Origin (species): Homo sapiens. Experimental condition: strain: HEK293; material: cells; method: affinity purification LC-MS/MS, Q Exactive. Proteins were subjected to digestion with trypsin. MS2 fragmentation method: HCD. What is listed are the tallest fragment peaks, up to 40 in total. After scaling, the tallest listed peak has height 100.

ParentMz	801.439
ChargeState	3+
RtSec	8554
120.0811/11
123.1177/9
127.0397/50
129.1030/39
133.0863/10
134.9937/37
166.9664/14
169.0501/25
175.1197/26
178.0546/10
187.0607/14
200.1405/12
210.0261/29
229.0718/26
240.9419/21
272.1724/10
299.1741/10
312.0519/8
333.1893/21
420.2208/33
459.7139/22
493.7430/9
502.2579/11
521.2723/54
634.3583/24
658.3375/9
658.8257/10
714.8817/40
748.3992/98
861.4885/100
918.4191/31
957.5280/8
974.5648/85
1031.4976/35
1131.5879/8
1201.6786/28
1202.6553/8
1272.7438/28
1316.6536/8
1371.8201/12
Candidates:
1. KPFDAMNNIVANLLLNLTSSAR	firm, 99%
PTMs: none
Formula: C105H176N30O32S
Observed mass: 2401.295 Da
Residues the ladder does not order: K1-N8, S20-A21
Fragment annotation:
120.0811	imm(F)
175.1197	y1
299.1741	int ANL
333.1893	y3
420.2208	y4
459.7139	b8++
521.2723	y5
634.3583	y6
658.3375	b12++
714.8817	b13++
748.3992	y7
861.4885	y8
918.4191	b8
957.5280	y9-NH3
974.5648	y9
1031.4976	b9
1201.6786	y11
1272.7438	y12
1371.8201	y13